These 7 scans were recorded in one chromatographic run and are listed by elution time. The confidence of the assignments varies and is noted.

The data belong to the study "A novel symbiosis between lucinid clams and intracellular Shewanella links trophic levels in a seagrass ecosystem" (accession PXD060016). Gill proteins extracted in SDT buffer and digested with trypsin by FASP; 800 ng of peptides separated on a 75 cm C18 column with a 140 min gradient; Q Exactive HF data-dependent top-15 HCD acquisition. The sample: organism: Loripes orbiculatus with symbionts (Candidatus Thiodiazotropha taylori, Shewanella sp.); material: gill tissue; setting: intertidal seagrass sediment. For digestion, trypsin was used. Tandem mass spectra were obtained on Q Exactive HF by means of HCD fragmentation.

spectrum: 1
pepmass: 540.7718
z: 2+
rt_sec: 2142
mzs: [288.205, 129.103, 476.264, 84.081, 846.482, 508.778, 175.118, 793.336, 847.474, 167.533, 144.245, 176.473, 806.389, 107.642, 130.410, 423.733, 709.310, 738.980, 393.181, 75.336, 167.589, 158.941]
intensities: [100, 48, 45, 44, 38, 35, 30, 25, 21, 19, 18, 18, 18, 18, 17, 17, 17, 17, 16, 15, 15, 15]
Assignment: none found

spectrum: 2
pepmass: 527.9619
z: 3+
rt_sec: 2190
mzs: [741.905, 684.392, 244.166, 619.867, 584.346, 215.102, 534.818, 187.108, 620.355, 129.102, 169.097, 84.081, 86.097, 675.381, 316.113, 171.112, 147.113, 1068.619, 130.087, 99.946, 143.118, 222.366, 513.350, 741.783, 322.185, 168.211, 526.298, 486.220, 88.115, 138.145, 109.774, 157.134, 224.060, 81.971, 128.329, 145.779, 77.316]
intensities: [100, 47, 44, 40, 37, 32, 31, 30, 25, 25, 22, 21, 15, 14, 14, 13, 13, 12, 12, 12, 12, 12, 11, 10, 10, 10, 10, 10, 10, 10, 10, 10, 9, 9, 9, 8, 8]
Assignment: VDEAVAQNNKRPIK, near certain, 99%
Fragment matches: 84.08 Imm-K-NH3, 86.10 Imm-L/I, 129.10 y1-H2O, 130.09 y1-NH3, 143.12 int. AV-CO, 147.11 y1, 171.11 int. AV, 187.11 a2, 215.10 b2, 316.11 int. DEA, 513.35 y4, 526.30 y9-NH3(2+), 534.82 y9(2+), 584.35 y10(2+), 619.87 y11(2+), 675.38 y12-H2O(2+), 684.39 y12(2+), 741.91 y13(2+), 1068.62 y9

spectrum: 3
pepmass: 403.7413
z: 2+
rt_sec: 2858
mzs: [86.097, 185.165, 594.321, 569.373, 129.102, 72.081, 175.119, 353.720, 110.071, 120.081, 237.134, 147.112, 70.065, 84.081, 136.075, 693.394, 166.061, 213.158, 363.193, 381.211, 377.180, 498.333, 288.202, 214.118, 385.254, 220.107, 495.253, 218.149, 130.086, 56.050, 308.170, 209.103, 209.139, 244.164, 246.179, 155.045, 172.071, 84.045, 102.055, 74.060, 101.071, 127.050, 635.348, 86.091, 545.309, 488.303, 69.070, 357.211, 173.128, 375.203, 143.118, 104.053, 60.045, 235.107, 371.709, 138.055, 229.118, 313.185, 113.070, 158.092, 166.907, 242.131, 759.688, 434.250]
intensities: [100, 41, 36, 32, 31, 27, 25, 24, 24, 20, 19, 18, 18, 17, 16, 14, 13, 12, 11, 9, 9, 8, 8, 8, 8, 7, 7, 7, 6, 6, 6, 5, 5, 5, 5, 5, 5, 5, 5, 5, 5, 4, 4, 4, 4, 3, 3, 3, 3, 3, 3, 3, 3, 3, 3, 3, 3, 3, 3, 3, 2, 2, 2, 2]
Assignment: IVVNYAK, very likely, 95%
Fragment matches: 72.08 Imm-V, 84.08 Imm-K-NH3, 86.10 Imm-L/I, 129.10 y1-H2O, 130.09 y1-NH3, 136.08 Imm-Y, 147.11 y1, 185.17 a2, 213.16 b2, 214.12 int. VN, 218.15 y2, 235.11 int. YA, 313.19 int. VVN, 377.18 int. VNY, 381.21 y3, 495.25 y4, 594.32 y5, 693.39 y6
Further peaks fit a co-eluting peptide: VHAIPLR, charge 2, m/z 403.26; its peaks: 175.12 y1, 237.13 b2, 288.20 y2, 308.17 b3, 385.25 y3, 498.33 y4, 569.37 y5

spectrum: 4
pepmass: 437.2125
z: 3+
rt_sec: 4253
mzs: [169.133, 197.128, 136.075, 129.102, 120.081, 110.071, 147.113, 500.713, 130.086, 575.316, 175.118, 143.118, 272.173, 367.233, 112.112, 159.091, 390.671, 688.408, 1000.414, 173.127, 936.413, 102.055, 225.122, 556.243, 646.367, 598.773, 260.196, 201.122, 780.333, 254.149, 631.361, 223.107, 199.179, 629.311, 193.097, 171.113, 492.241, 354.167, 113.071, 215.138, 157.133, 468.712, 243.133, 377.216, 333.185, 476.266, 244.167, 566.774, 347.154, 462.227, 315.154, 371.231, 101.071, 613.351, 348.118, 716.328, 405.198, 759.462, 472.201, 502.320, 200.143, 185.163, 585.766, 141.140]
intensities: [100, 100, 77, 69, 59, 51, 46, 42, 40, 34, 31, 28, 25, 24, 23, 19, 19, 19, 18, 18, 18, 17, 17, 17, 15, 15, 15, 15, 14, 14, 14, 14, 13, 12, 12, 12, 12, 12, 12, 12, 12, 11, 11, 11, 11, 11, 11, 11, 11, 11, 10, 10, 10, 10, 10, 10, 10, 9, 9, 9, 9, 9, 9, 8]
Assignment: no confident match

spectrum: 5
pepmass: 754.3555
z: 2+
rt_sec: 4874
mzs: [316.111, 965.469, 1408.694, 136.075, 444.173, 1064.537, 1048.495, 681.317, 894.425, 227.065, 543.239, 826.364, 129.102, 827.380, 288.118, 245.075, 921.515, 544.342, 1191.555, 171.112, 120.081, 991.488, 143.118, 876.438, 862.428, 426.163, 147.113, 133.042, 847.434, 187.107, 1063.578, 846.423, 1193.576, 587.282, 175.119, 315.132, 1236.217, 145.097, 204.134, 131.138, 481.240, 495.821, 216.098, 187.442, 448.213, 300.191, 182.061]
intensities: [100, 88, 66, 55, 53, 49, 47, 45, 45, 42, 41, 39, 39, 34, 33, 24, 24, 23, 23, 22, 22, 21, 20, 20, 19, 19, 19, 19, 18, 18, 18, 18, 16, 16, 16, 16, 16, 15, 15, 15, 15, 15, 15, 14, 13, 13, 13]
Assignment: no peptide assigned

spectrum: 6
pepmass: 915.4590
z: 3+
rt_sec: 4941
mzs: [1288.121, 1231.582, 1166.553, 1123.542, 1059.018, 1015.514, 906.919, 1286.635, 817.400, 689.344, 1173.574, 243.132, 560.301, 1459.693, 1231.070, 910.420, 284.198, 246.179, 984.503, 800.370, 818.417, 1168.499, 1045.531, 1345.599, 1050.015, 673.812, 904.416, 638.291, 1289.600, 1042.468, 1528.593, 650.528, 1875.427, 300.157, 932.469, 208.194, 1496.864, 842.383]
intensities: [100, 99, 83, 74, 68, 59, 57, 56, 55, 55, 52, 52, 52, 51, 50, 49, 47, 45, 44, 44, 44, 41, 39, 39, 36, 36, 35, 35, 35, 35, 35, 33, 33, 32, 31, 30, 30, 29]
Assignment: AVIESESSAERDALLENLQEGQEVK, very likely, 90%
Fragment matches: 246.18 y2, 284.20 b3, 560.30 y5, 689.34 y6, 800.37 y7-NH3, 817.40 y7, 1050.02 y19-NH3(2+), 1166.55 y21(2+), 1173.57 y10, 1231.07 y22(2+), 1231.58 y22(2+) M+1, 1286.64 y11, 1345.60 b13

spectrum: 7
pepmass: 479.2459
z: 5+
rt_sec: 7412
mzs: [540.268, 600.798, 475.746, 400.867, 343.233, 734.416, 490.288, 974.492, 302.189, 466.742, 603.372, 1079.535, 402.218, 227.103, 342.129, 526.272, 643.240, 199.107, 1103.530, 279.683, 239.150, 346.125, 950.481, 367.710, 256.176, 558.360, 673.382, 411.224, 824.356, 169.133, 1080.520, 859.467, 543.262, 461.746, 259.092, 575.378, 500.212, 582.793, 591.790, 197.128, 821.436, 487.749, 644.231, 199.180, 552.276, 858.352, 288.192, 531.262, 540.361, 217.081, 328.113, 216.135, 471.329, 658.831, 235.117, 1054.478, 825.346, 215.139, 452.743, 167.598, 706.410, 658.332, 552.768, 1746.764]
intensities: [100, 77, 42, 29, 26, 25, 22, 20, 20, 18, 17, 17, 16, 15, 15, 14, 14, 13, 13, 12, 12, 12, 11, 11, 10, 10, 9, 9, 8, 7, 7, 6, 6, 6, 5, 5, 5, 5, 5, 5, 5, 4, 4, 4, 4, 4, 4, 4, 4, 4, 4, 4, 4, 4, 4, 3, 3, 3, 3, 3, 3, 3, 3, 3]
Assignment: none found